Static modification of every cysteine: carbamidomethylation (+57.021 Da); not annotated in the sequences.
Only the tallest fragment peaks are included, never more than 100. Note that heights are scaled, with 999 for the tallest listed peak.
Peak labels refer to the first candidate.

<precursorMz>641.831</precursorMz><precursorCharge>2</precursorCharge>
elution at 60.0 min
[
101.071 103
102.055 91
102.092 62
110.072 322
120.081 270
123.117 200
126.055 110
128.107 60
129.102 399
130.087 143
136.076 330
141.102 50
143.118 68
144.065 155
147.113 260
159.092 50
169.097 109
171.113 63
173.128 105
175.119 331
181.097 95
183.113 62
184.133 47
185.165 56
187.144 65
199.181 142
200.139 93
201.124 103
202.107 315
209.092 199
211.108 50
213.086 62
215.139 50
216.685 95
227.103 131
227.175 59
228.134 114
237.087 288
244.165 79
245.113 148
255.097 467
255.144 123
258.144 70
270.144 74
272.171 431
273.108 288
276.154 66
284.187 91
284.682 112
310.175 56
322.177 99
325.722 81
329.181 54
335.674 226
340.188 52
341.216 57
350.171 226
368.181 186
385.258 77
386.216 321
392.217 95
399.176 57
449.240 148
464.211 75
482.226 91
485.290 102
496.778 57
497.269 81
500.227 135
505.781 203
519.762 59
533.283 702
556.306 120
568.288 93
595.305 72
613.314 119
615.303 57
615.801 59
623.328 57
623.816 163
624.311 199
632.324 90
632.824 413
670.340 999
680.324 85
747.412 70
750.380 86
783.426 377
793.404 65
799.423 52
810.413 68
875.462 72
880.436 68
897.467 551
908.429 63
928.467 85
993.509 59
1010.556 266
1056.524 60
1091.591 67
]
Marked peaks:
175.119 → y1 +R
272.171 → y2 +P
386.216 → y3 +N
533.283 → y4 +F
670.340 → y5 +H
335.674 → y5^2
783.426 → y6 +L
392.217 → y6^2
897.467 → y7 +N
449.240 → y7^2
1010.556 → y8 +L
505.781 → y8^2
556.306 → y9^2 +T
273.108 → b2 +(ac)-ET
613.314 → b5 +LNL
750.380 → b6 +H
255.144 → y2-17
497.269 → y8-17^2
255.097 → b2-18
368.181 → b3-18
482.226 → b4-18
595.305 → b5-18
144.065 → a1
245.113 → a2
632.824 → precursor-18^2
187.144 → TL-28 internal
200.139 → LN-28 internal
215.139 → TL internal
228.134 → LN internal
329.181 → TLN internal
341.216 → LNL internal
399.176 → HFN internal
102.055 → imm. E
110.072 → imm. H
120.081 → imm. F
Proposed sequence: (ac)-ETLNLHFNPR (good, 90%)
PTMs: acetylation on the N-terminus
Theoretical neutral mass: 1281.6466 Da
Share of listed intensity explained: 54%
Cleavages seen: 9 of 9
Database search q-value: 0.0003
From protein: Galectin-2 (Lgals2, Q9CQW5)
Residues: 40-49
Observed mass: 1281.647 Da

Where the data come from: The sample was obtained from Mus musculus. The sample: strain: C57BL/6; material: jejunum enterocytes. Peptides were produced with trypsin as the protease. Method used for fragmentation: HCD.